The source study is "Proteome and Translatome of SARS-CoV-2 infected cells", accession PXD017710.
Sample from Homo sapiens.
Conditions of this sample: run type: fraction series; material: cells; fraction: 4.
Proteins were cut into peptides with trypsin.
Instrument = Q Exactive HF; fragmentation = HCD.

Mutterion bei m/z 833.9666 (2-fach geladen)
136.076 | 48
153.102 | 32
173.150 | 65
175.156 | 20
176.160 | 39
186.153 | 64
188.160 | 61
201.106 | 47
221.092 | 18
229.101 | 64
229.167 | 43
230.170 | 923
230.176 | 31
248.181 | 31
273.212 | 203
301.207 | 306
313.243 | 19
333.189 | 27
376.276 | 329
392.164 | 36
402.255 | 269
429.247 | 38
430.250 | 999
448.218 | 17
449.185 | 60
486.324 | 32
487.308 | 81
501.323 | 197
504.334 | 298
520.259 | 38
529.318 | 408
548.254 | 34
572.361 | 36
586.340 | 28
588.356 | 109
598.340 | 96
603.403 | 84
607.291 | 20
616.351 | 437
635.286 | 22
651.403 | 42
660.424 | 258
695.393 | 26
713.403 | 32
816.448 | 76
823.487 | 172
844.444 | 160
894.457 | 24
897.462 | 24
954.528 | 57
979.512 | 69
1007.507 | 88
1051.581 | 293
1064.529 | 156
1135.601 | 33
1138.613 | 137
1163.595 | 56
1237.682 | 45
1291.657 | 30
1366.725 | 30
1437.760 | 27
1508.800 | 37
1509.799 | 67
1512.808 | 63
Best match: (tmt)-AEVSPMYGVQK(tmt)
Reliability: 0.99
Formula: C69[13C]8H125N15[15N]2O21S
Cleavages seen: 10 of 10
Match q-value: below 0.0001
Species: Homo sapiens
Annotated peaks: {"immonium Y": 136.076, "PM-CO internal": 201.106, "YG internal": 221.092, "PM internal": 229.101, "intact tag": 230.170, "a1": 273.212, "b1": 301.207, "y1": 376.276, "PMY internal": 392.164, "a2": 402.255, "b2": 430.250, "YGVQ internal": 448.218, "PMYG internal": 449.185, "y2-H2O": 486.324, "y2-NH3": 487.308, "a3": 501.323, "y2": 504.334, "b3": 529.318, "PMYGV internal": 548.254, "a4": 588.356, "b4-H2O": 598.340, "y3": 603.403, "b4": 616.351, "y4": 660.424, "b5-H2O": 695.393, "b5": 713.403, "a6": 816.448, "y5": 823.487, "b6": 844.444, "y6": 954.528, "a7": 979.512, "b7": 1007.507, "y7": 1051.581, "b8": 1064.529, "a9": 1135.601, "y8": 1138.613, "b9": 1163.595, "y9": 1237.682, "b10": 1291.657, "y10": 1366.725}